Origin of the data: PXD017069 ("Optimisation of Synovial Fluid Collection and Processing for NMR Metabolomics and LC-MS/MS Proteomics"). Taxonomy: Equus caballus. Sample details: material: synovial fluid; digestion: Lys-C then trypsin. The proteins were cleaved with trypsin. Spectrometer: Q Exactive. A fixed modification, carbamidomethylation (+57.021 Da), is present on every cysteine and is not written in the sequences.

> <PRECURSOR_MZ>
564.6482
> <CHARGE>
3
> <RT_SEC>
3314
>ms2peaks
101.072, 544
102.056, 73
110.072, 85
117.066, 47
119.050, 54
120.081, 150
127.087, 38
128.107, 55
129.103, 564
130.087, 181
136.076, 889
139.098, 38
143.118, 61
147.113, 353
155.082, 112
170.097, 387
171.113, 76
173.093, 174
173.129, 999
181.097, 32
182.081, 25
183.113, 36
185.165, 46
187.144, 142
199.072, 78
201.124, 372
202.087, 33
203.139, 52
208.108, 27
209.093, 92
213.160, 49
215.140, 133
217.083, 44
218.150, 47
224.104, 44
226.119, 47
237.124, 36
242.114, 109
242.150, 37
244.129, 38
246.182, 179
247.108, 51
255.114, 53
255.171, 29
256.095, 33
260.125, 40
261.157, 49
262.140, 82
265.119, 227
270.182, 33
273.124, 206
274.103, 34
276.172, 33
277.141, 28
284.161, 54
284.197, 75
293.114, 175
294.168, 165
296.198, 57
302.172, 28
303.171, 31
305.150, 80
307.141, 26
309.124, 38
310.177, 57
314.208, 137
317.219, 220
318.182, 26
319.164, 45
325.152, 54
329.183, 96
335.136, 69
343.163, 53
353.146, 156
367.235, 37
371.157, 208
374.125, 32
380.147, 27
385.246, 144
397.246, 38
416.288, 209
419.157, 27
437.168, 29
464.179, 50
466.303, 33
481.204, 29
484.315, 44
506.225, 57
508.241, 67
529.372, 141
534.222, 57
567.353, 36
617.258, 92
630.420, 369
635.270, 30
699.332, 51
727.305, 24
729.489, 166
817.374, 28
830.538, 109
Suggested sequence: SLQPGSEYTVTLVAVK
Assignment confidence: very strong, 99%
Formula: C76H126N18O25 | Theoretical neutral mass: 1690.9142 Da | Precursor error: +5.1 ppm | Matched intensity: 59% | Cleavages seen: 11 of 15 | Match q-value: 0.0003 | From protein: Fibronectin (FN1, Q28377) | Residues: 1055-1070 | Taxon: Equus caballus | Measured neutral mass: 1690.923 Da | Order not shown by the fragments: S1-L2, P4-E7
Peak identities: [(101.072, "immonium Q"), (102.056, "immonium E"), (129.103, "y_1-H2O"), (130.087, "y_1-NH3"), (136.076, "immonium Y"), (147.113, "y_1"), (173.129, "a_2"), (183.113, "b_2-H2O"), (201.124, "b_2"), (224.104, "int PGS-H2O"), (242.114, "int PGS"), (246.182, "y_2"), (256.095, "int GSE-H2O"), (270.182, "int VAV"), (274.103, "int GSE"), (284.161, "int TVT-H2O"), (284.197, "int LVA"), (296.198, "int VTL-H2O"), (302.172, "int TVT"), (314.208, "int VTL"), (317.219, "y_3"), (329.183, "b_3"), (371.157, "int PGSE"), (380.147, "int SEY"), (385.246, "int TLVA"), (416.288, "y_4"), (437.168, "int GSEY"), (529.372, "y_5"), (534.222, "int PGSEY"), (630.420, "y_6"), (635.270, "int PGSEYT"), (699.332, "b_7"), (729.489, "y_7"), (830.538, "y_8")]